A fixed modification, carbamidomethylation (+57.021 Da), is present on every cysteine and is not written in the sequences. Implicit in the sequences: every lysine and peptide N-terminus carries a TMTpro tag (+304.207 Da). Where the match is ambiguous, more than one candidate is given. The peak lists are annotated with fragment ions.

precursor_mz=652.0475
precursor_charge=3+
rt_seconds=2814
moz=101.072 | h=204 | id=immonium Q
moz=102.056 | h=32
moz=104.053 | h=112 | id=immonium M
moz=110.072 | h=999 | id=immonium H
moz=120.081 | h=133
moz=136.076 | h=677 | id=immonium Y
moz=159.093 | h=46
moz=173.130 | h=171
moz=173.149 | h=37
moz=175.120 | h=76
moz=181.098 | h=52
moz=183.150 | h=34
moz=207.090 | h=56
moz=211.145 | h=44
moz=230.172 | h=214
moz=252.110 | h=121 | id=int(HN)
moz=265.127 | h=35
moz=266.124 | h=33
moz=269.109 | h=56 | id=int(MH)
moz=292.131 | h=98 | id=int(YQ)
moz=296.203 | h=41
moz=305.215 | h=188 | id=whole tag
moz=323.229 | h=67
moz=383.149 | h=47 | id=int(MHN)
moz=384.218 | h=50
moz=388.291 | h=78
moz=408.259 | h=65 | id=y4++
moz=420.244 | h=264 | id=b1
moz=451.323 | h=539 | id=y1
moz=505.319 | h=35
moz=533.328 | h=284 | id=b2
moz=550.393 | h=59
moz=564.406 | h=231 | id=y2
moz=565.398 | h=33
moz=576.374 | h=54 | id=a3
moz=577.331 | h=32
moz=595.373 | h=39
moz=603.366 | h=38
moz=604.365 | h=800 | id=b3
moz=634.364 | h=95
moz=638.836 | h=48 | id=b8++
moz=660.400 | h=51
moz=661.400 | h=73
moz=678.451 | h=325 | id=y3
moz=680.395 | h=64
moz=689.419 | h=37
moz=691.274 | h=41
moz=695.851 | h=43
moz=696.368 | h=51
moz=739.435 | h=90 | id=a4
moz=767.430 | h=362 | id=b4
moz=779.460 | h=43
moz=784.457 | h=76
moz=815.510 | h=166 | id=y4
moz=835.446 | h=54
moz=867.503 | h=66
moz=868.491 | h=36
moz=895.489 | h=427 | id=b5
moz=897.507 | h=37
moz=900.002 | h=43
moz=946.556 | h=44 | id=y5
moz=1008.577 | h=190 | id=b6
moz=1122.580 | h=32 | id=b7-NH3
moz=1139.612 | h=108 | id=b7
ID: DIAYQLMHNIK - 90%
Chemical formula: C76[13C]14H146N18[15N]4O23S; Intensity explained: 74%; Bond coverage: 10 of 10; Precursor neutral mass: 1953.121 Da

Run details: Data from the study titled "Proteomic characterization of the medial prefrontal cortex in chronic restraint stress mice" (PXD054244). The sample originates from Mus musculus. Sample details: material: medial prefrontal cortex. enzyme=trypsin. Tandem mass spectra were obtained on Orbitrap Fusion Lumos.